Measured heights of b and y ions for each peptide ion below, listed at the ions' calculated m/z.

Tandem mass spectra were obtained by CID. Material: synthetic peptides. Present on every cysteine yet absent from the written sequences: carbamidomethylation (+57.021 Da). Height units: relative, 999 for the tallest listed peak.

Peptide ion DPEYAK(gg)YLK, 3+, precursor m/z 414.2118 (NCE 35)
147.113 130 y1
212.134 10 y3++
213.087 130 b2
260.197 180 y2
333.203 230 y4++
342.130 160 b3
368.721 250 y5++
423.260 310 y3
450.253 310 y6++
491.219 110 b7++
505.193 120 b4
514.774 160 y7++
547.761 140 b8++
563.301 999 y8++
576.230 200 b5
665.398 60 y4
736.435 20 y5
818.368 20 b6
981.431 20 b7

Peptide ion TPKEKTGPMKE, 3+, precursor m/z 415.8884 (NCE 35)
148.060 103 y1
199.108 103 b2
252.628 172 y4++
276.155 69 y2
281.139 69 y5++
292.674 69 b5++
327.203 103 b3
331.663 172 y6++
343.198 172 b6++
371.708 172 b7++
395.710 999 y7++
407.196 482 y3
456.245 69 b4
460.231 69 y8++
485.755 241 b9++
504.249 413 y4
524.279 413 y9++
549.802 448 b10++
561.270 344 y5
572.805 276 y10++
584.340 344 b5
662.318 69 y6

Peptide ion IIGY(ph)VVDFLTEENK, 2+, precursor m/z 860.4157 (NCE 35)
261.156 50 y2
284.197 30 b3
390.198 130 y3
440.724 40 y7++
498.238 30 y8++
519.241 190 y4
527.227 220 b4
547.772 40 y9++
597.306 30 y10++
620.289 460 y5
626.295 190 b5
718.821 60 y11++
725.363 440 b6
733.373 440 y6
747.332 410 y12++
803.874 380 y13++
840.390 500 b7
880.441 310 y7
987.459 260 b8
995.468 999 y8
1094.536 480 y9
1100.543 430 b9
1193.605 430 y10
1201.590 100 b10
1330.633 50 b11
1436.635 50 y11
1459.676 50 b12
1493.656 549 y12
1573.719 90 b13
1606.740 30 y13

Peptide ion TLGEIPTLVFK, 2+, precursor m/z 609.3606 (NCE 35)
215.139 150 b2
272.160 30 b3
294.181 80 y2
393.250 20 y3
401.203 130 b4
502.295 20 y9++
514.287 270 b5
558.837 20 y10++
704.434 779 y6
817.518 300 y7
825.472 20 b8
924.540 120 b9
946.561 50 y8
1003.582 999 y9
1071.609 20 b10

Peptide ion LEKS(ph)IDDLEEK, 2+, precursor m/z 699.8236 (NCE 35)
518.282 10 y4
578.760 20 y9++
633.309 20 y5
651.311 999 b5
748.336 10 y6

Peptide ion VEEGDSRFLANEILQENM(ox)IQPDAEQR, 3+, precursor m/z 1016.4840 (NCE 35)
303.178 20 y2
432.220 40 y3
503.257 100 y4
530.209 10 b5
609.283 30 y10++
618.284 30 y5
673.804 40 y11++
674.312 40 b12++
715.337 999 y6
730.854 20 b13++
737.833 40 y12++
773.342 10 b7
787.396 30 b14++
794.375 20 y13++
843.396 320 y7
851.426 90 b15++
915.947 110 b16++
920.411 20 b8
956.480 140 y8
972.460 60 y16++
1007.979 50 y17++
1033.495 50 b9
1046.486 180 b18++
1103.515 320 y9
1104.532 190 b10
1138.055 10 y19++
1167.057 849 b20++
1215.584 30 b21++
1217.558 60 y10
1218.575 60 b11
1259.621 60 y21++
1273.097 40 b22++
1308.616 100 b23++
1345.646 20 y23++
1346.600 70 y11
1347.618 80 b12
1373.137 80 b24++
1437.167 30 b25++
1460.702 50 b13
1474.659 50 y12
1573.786 80 b14
1587.743 20 y13
1701.844 30 b15
1944.930 10 b17